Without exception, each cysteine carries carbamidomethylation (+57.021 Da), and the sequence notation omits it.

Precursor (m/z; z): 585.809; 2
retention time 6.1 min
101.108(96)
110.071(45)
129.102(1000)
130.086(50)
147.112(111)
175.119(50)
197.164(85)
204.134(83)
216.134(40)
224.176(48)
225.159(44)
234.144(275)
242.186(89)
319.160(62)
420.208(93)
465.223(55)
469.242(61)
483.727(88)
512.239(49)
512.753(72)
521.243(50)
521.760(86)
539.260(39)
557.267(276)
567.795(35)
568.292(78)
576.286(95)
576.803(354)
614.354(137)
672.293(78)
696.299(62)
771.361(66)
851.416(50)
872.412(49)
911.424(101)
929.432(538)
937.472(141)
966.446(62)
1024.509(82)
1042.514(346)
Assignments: 147.112 = y_1 +K, 234.144 = y_2 +S, 420.208 = y_4 +GE, 557.267 = y_5 +H, 672.293 = y_6 +D, 771.361 = y_7 +V, 872.412 = y_8 +T, 929.432 = y_9 +G, 465.223 = y_9^2, 1042.514 = y_10 +L, 521.760 = y_10^2, 242.186 = b_2 +KL, 614.354 = b_6, 937.472 = b_9 +HGE, 469.242 = b_9^2, 1024.509 = b_10 +S, 512.753 = b_10^2, 129.102 = y_1-H2O, 130.086 = y_1-NH3, 216.134 = y_2-H2O, 539.260 = y_5-H2O, 911.424 = y_9-H2O, 224.176 = b_2-H2O, 225.159 = b_2-NH3, 101.108 = a_1, 576.803 = parent-H2O^2, 110.071 = imm. H
Candidates, best first:
1) KLGTVDHGESK	0.99
Mods: none
Formula: C49H83N15O18
Calculated monoisotopic mass: 1169.6041 Da
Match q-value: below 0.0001
From protein: NADH dehydrogenase [ubiquinone] 1 alpha subcomplex subunit 6 (AXG93_812s1100, A0A176VZI0)
Organism: Marchantia polymorpha
Precursor neutral mass: 1169.603 Da

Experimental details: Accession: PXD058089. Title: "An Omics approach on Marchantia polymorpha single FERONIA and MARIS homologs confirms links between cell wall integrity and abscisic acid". The sample analysed here came from Marchantia polymorpha. Sample details: run type: fraction series; material: thallus with rhizoids; pooled conditions: Tak-1, Tak-2, Mpfer-1, Mpmri-1; extract: strong cation exchange fractionation; fraction: SCX fraction 8. The digest was prepared with trypsin. The instrument was Q Exactive Plus, and the fragmentation method was HCD.